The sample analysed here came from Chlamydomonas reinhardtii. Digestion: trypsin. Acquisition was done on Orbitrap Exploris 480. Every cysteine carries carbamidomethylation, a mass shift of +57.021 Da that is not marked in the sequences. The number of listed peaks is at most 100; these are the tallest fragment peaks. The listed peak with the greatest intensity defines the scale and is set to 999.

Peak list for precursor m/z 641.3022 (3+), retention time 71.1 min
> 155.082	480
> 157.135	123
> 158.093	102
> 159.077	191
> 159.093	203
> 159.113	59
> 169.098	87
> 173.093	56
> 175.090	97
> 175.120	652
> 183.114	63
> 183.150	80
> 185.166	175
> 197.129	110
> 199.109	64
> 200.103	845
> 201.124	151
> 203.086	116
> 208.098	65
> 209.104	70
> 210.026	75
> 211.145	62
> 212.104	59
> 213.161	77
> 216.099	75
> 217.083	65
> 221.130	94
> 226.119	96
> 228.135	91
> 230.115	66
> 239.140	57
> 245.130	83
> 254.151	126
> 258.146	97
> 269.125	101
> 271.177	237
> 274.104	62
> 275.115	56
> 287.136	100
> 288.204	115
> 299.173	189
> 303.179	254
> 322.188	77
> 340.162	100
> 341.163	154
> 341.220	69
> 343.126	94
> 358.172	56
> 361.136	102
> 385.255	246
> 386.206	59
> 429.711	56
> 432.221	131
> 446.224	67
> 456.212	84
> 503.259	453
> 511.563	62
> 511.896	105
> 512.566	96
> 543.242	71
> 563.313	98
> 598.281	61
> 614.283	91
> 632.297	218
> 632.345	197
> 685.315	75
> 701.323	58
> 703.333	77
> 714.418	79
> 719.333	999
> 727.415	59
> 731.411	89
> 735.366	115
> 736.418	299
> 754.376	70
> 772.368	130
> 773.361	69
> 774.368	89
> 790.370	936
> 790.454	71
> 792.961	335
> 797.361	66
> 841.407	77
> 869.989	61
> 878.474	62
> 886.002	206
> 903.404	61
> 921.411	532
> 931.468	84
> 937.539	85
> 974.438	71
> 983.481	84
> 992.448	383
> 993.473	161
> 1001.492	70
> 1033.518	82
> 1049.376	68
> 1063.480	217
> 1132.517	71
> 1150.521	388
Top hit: GAAVSASDISAAMASEAEQR
Certainty: 0.99
Error: +0.0 ppm; Share of listed intensity explained: 55%; Bonds covered: 14 of 19; Precursor neutral mass: 1920.885 Da; Order not fixed by the main ion series: G1-A3, A6-I9
Fragment matches: 158.09 is y1-NH3; 159.08 is internal SA; 175.09 is internal AM-CO; 175.12 is y1; 183.11 is internal IS-H2O; 200.10 is b3; 201.12 is internal IS; 203.09 is internal AM; 208.10 is y3-NH3²⁺; 212.10 is internal SAA-H2O; 217.08 is internal SE; 230.12 is internal SAA; 258.15 is internal AVS; 271.18 is a4; 274.10 is internal ASD; 299.17 is b4; 303.18 is y2; 361.14 is internal SASD; 386.21 is b5; 432.22 is y3; 503.26 is y4; 632.30 is y5; 701.32 is y6-H2O; 719.33 is y6; 754.38 is b9-H2O; 772.37 is y7-H2O; 790.37 is y7; 841.41 is b10-H2O; 903.40 is y8-H2O; 921.41 is y8; 974.44 is y9-H2O; 983.48 is b12-H2O; 992.45 is y9; 1001.49 is b12; 1063.48 is y10; 1150.52 is y11